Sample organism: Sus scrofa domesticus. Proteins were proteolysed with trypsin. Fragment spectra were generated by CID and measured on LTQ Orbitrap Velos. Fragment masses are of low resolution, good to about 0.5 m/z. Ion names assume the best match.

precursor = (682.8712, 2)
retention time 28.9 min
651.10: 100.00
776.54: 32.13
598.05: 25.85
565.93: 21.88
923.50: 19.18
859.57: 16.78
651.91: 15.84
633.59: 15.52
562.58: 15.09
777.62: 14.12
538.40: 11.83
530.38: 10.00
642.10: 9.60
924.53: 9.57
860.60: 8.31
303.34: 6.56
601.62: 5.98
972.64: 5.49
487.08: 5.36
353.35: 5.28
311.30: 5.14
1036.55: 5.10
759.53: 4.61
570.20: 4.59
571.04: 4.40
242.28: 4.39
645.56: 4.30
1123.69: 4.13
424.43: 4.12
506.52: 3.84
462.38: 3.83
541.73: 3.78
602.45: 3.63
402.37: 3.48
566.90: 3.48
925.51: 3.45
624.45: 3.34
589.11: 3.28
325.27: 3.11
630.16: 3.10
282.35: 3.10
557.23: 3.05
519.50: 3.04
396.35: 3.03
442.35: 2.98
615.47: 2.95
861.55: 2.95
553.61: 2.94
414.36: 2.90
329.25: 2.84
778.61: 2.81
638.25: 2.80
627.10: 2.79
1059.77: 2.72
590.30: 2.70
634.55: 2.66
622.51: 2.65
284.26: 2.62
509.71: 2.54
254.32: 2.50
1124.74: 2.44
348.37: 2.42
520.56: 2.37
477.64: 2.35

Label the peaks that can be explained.
776.54,y6
598.05,y10++
923.50,y7
633.59,y11++
562.58,y9++
777.62,y6 iso1
924.53,y7 iso1
303.34,y2
311.30,b4-H2O
1036.55,y8
759.53,y6-NH3
242.28,b3
1123.69,y9
424.43,b5-H2O
402.37,y3
442.35,b5
414.36,a5
329.25,b4
1124.74,y9 iso1

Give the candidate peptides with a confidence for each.
VAASIM[+15.9949]NPYVKR
Posterior probability: 99%

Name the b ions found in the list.
b3, b4 and b5.

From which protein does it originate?
ATP synthase peripheral stalk subunit OSCP, mitochondrial (ATP5PO, Q2EN81), residues 74 to 85; it is shared, with other genes numbering 4.

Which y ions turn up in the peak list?
y2, y3, y6, y7, y8, y9, y10 and y11.